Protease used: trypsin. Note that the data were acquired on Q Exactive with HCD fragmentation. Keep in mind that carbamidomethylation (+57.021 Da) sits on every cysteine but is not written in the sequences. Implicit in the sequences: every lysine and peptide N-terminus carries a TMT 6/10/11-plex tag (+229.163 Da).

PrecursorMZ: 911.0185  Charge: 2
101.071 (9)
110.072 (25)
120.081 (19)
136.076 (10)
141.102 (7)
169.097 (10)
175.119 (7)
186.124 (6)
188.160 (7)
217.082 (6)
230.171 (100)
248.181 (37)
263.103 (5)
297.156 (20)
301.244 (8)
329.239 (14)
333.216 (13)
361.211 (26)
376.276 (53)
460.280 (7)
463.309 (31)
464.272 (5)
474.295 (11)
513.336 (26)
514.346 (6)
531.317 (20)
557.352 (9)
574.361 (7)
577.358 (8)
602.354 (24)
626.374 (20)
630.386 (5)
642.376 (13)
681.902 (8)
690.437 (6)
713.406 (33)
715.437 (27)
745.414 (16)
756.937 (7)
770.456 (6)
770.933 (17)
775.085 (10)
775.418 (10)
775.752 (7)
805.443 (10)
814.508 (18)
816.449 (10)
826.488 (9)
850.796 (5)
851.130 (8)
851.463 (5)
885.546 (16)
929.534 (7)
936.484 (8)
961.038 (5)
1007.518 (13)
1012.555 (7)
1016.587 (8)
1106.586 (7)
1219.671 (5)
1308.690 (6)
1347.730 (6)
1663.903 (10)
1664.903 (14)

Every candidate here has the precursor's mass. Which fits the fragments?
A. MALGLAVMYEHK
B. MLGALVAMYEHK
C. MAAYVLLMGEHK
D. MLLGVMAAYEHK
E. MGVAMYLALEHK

Result: B, MLGALVAMYEHK. Matching the b and y ions to the spectrum gives 13 for A, 18 for B, 5 for C, 9 for D and 6 for E.

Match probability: 99%
Peak assignments: 230.17 cleaved tag | 376.28 y(1) | 715.44 b(5) | 513.34 y(2) | 361.21 b(1) | 110.07 Imm-H | 602.35 b(4) | 531.32 b(3) | 814.51 b(6) | 885.55 b(7) | 1007.52 y(6) | 642.38 y(3) | 333.22 a(1) | 474.30 b(2) | 136.08 Imm-Y | 805.44 y(4) | 936.48 y(5) | 1016.59 b(8) | 1106.59 y(7) | 574.36 a(4) | 1308.69 b(10) | 1347.73 y(10) | 1219.67 y(8)